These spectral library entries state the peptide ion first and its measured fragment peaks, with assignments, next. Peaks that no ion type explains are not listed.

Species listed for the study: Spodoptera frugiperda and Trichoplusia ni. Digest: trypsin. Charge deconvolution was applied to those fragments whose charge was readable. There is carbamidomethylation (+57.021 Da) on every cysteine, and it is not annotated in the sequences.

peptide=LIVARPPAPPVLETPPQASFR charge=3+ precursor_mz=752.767
175.12 (0.02) [y1] 199.18 (0.26) [a2] 227.18 (0.15) [b2] 243.13 (0.03) [internal LE] 294.18 (0.03) [internal PPV] 326.25 (0.02) [b3] 327.21 (0.02) [internal VAR] 344.18 (0.01) [y6-H2O²⁺]
407.27 (0.02) [internal PPVL] 452.24 (0.01) [y8²⁺] 480.25 (0.03) [y4] 536.31 (0.03) [internal PPVLE] 553.38 (0.09) [b5] 608.32 (0.03) [y5] 637.36 (0.01) [internal PPVLET] 705.37 (0.25) [y6]
785.40 (0.04) [y7-NH3] 790.53 (0.12) [a8] 802.42 (1.00) [y7] 818.53 (0.47) [b8] 903.47 (0.27) [y8] 915.58 (0.06) [b9] 1012.63 (0.04) [b10] 1014.50 (0.03) [y9-H2O]
1032.51 (0.24) [y9] 1072.11 (0.03) [y20²⁺] 1083.71 (0.11) [a11] 1111.70 (0.21) [b11] 1145.60 (0.21) [y10] 1196.79 (0.03) [a12] 1224.77 (0.03) [b12] 1244.67 (0.05) [y11]
1323.71 (0.02) [y12-H2O] 1341.72 (0.12) [y12] 1353.83 (0.08) [b13] 1420.76 (0.03) [y13-H2O] 1426.88 (0.07) [a14] 1438.77 (0.16) [y13] 1454.88 (0.06) [b14] 1703.91 (0.09) [y16]
1860.02 (0.05) [y17] 1931.05 (0.22) [y18] 2012.11 (0.09) [y19-H2O] 2030.12 (0.99) [y19]
Posterior probability: 0.99